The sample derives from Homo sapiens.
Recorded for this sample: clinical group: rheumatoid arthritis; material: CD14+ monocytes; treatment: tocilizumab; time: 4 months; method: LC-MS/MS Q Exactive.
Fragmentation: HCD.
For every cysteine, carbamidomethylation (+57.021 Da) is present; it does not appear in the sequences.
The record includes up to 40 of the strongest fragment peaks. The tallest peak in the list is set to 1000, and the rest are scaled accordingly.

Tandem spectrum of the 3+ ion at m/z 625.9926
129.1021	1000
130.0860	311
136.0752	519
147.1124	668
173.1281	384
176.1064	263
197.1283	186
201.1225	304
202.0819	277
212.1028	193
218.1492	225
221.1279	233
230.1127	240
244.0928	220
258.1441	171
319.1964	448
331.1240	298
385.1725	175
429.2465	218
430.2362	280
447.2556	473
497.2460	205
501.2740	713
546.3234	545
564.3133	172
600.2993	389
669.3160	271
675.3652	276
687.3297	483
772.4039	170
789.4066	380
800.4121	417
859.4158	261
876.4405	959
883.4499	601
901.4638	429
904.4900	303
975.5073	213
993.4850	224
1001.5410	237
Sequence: KDIQDSLTVSNEVQTAK
How sure: 99%
Competing matches: none
Modified residues: none
Error: -1.4 ppm
Intensity explained: 70%
Organism: Homo sapiens
Precursor neutral mass: 1874.956 Da
Peak labels:
m/z 147.1124: y1
m/z 218.1492: y2
m/z 319.1964: y3
m/z 447.2556: y4
m/z 546.3234: y5
m/z 675.3652: y6
m/z 789.4066: y7
m/z 876.4405: y8
m/z 975.5073: y9
m/z 600.2993: b5
m/z 687.3297: b6
m/z 800.4121: b7
m/z 901.4638: b8
m/z 129.1021: y1-H2O
m/z 130.0860: y1-NH3
m/z 201.1225: y2-NH3
m/z 429.2465: y4-H2O
m/z 859.4158: y8-NH3
m/z 669.3160: b6-H2O
m/z 883.4499: b8-H2O
m/z 202.0819: int. SN
m/z 212.1028: int. QT-H2O
m/z 230.1127: int. QT
m/z 244.0928: int. QD
m/z 331.1240: int. QDS